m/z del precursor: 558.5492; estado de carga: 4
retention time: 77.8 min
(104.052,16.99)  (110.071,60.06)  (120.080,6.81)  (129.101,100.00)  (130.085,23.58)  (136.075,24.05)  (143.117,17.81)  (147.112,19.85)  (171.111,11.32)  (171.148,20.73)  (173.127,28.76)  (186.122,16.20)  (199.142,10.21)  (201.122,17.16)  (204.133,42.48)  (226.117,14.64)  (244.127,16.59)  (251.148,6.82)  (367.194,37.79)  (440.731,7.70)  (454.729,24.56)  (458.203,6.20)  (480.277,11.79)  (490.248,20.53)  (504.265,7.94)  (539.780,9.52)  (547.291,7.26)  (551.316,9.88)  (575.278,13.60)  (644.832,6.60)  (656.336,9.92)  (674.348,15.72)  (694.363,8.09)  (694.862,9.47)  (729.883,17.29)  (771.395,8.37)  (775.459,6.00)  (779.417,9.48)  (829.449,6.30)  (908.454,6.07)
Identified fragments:
147.11 → y1
204.13 → y2
367.19 → y3
480.28 → y4
551.32 → y5
644.83 → y11^2
694.36 → y12^2
729.88 → y13^2
779.42 → y14^2
575.28 → b5
674.35 → b6
129.10 → y1-18
130.09 → y1-17
186.12 → y2-18
458.20 → b4-18
656.34 → b6-18
143.12 → int. VA-28
171.11 → int. VA
171.15 → int. VV-28
173.13 → int. TV-28
199.14 → int. VV
201.12 → int. TV
244.13 → int. DK
104.05 → imm M
110.07 → imm H
136.08 → imm Y
694.86 → y12^2 isotope
Ranked matches:
  MDKTVVVAVEDRVTHALYGK 0.99
Mods: none
Precursor mass error: -4.6 ppm
Intensity explained: 81%
Protein: Small ribosomal subunit protein uS17 (rpsQ, Q9L0D1)
Location: 29-48
Protein's organism: Streptomyces coelicolor

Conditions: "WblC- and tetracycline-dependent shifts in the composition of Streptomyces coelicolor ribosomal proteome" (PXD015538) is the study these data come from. Sample source (organism): Streptomyces coelicolor A3(2). Experimental condition: strain: A3(2); material: 70S ribosome fraction; genotype: wild type; treatment: untreated. The enzyme used for digestion was trypsin. Mass spectrometer: Q Exactive. Fragmentation method: HCD.